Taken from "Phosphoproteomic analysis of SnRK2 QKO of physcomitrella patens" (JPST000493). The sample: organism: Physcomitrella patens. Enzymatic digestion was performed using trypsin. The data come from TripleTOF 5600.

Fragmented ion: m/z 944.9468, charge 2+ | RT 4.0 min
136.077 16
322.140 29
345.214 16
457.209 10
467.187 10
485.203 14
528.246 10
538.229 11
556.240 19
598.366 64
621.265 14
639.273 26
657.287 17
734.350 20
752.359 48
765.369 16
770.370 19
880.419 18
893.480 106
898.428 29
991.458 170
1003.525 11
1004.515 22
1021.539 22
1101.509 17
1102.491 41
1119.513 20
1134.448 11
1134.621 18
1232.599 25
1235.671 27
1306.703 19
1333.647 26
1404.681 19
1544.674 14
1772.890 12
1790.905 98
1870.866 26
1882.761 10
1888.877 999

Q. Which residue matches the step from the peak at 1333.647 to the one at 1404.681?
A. gap=71.034; residue=alanine (A); residue mass=71.037

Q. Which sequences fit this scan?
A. SAYYATLQPES[Phospho]PRPTK - 99%

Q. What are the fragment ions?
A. 136.08 -> imm(Y), 322.14 -> b3, 345.21 -> y3, 457.21 -> a4, 467.19 -> b4-18, 485.20 -> b4, 528.25 -> a5, 538.23 -> b5-18, 556.24 -> b5, 598.37 -> y5, 639.27 -> b6-18, 657.29 -> b6, 752.36 -> b7-18, 765.37 -> y6, 770.37 -> b7, 880.42 -> b8-18, 893.48 -> y8-98, 898.43 -> b8, 991.46 -> y8, 1021.54 -> y9-98, 1101.51 -> y9-18, 1102.49 -> y9-17, 1119.51 -> y9, 1134.62 -> y10-98, 1232.60 -> y10, 1235.67 -> y11-98, 1306.70 -> y12-98, 1333.65 -> y11, 1404.68 -> y12, 1544.67 -> b13, 1888.88 -> prec